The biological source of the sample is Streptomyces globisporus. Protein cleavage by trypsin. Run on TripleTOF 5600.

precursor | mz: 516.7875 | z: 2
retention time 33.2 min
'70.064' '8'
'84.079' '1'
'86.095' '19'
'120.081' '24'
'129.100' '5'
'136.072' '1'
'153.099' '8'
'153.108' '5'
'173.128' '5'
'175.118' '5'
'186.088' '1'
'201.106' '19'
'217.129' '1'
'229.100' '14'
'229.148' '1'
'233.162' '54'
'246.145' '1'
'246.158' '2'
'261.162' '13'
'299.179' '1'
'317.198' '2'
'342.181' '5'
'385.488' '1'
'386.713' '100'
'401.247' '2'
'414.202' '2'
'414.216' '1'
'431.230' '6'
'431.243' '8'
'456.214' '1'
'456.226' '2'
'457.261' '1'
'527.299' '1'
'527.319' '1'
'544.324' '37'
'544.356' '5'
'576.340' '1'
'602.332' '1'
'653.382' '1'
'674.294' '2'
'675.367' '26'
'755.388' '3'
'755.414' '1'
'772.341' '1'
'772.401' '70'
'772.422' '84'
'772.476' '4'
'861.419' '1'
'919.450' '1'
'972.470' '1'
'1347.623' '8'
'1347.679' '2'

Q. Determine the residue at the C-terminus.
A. That is arginine (R).

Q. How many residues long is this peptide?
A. Its length is 9 residues.

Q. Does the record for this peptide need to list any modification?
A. Negative.

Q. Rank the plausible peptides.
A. FIPMLNAAR
Estimated confidence: almost certain, 99%

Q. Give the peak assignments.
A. immonium P (70.064) | immonium L/I (86.095) | immonium F (120.081) | y1 (175.118) | int. NA (186.088) | int. PM-CO (201.106) | int. PM (229.100) | a2 (233.162) | y2 (246.158) | b2 (261.162) | y3 (317.198) | y7++ (386.713) | y4-NH3 (414.216) | y4 (431.243) | y5-NH3 (527.299) | y5 (544.324) | b5 (602.332) | y6 (675.367) | y7-NH3 (755.388) | y7 (772.422)

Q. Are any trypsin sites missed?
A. No.

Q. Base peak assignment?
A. The ion observed at m/z 386.713 is y7++. It represents the last 7 residues (PMLNAAR), charge 2+.

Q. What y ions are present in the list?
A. y1, y2, y3, y4, y5, y6 and y7.